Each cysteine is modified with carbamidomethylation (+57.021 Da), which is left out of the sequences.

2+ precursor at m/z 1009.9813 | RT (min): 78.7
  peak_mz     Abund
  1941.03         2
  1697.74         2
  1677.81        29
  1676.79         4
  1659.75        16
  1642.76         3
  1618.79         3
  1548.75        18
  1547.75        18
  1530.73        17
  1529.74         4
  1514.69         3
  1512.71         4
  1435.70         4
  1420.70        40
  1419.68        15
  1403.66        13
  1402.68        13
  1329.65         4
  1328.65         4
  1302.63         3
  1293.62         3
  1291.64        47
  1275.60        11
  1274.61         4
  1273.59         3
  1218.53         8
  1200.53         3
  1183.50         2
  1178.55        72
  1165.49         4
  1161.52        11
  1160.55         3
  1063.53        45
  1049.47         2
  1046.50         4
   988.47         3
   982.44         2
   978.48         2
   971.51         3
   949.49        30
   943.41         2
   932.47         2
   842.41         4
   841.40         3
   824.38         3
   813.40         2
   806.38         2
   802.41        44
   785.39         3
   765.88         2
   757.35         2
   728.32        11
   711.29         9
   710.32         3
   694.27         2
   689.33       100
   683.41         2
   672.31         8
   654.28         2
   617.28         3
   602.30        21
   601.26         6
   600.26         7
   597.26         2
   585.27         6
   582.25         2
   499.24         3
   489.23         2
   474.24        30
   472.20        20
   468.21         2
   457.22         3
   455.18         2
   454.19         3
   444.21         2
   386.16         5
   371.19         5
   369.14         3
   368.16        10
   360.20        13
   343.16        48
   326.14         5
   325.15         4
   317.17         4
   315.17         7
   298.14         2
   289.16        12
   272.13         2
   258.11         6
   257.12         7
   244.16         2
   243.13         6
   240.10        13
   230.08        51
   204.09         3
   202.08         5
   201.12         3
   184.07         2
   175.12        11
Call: NDIEQQLDNFLSQNANR - very strong
Molecular formula: C83H131N27O32; Theoretical neutral mass: 2017.9453 Da; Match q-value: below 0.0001; Protein: Uncharacterized protein (SMACR_04368, A0A8S8ZEX7); Organism: Sordaria macrospora
Peaks accounted for: 175.12 (y1+), 201.12 (int(LS)), 202.08 (a2+), 230.08 (b2+), 240.10 (int(EQ-H2O)), 243.13 (int(IE)), 257.12 (int(QQ)), 258.11 (int(EQ)), 272.13 (y2-NH3+), 289.16 (y2+), 315.17 (a3+), 325.15 (b3-H2O+), 326.14 (b3-NH3+), 343.16 (b3+), 360.20 (y3+), 368.16 (int(EQQ-H2O)), 371.19 (int(IEQ)), 386.16 (int(EQQ)), 444.21 (a4+), 454.19 (b4-H2O+), 455.18 (b4-NH3+), 457.22 (y4-NH3+), 472.20 (b4+), 474.24 (y4+), 582.25 (b5-H2O+), 585.27 (y5-NH3+), 600.26 (b5+), 602.30 (y5+), 672.31 (y6-NH3+), 689.33 (y6+), 710.32 (b6-H2O+), 711.29 (b6-NH3+), 728.32 (b6+), 765.88 (y13-NH3++), 785.39 (y7-NH3+), 802.41 (y7+), 824.38 (b7-NH3+), 841.40 (b7+), 932.47 (y8-NH3+), 949.49 (y8+), 1046.50 (y9-NH3+), 1063.53 (y9+), 1160.55 (y10-H2O+), 1161.52 (y10-NH3+), 1178.55 (y10+), 1200.53 (b10-NH3+), 1274.61 (y11-NH3+), 1291.64 (y11+), 1402.68 (y12-NH3+), 1419.68 (y12+), 1529.74 (y13-H2O+), 1530.73 (y13-NH3+), 1547.75 (y13+), 1548.75 (y13+ isotope), 1659.75 (b14+), 1676.79 (y14+)

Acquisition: The sample under study is from Sordaria macrospora. The sample: strain: R19027 (wild type); genotype: wild type; genome: PRJNA391581; material: mycelium; time: 7 days; medium: BMM liquid medium; method: trypsin digestion, pH 8. Proteolytic enzyme: trypsin.